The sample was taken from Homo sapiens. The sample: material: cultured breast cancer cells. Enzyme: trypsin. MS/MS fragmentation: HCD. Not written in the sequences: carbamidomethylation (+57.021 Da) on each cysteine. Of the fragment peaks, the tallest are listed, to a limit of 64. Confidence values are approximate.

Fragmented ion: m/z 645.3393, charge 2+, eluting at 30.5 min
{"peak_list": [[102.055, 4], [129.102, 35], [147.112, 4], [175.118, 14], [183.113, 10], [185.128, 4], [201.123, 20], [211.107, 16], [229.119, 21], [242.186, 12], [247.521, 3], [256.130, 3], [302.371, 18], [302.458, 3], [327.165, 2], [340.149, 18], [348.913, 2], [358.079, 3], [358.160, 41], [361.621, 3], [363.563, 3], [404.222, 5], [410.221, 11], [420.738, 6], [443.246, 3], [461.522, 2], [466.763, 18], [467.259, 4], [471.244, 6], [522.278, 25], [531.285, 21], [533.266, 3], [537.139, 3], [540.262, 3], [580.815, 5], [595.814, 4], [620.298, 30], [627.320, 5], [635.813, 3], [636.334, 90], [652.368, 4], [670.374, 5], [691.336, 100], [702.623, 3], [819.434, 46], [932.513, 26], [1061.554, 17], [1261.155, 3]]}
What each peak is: y(1) +R at 175.12 | y(3) +TQ at 404.22 | y(4) +E at 533.27 | y(5) +S at 620.30 | y(6) +A at 691.34 | y(7) +K at 819.43 | y(7)++ at 410.22 | y(8) +L at 932.51 | y(8)++ at 466.76 | y(9) +E at 1061.55 | y(9)++ at 531.29 | y(10)++ +V at 580.82 | b(2) +EV at 229.12 | b(3) +E at 358.16 | b(4) +L at 471.24 | b(6) +KA at 670.37 | y(9)-H2O++ at 522.28 | b(2)-H2O at 211.11 | b(3)-H2O at 340.15 | b(6)-H2O at 652.37 | a(1) at 102.06 | a(2) at 201.12 | a(4) at 443.25 | prec-H2O++ at 636.33 | int. LK at 242.19
Top hit: EVELKASETQR
Confidence: high
Theoretical neutral mass: 1288.6623 Da; Mass error: +1.4 ppm; Matched intensity: 81%; Backbone bonds with an ion: 9 of 10; From protein: Citron Rho-interacting kinase (CIT, O14578); Organism: Homo sapiens; Measured neutral mass: 1288.664 Da; Order not fixed by the main ion series: T9-Q10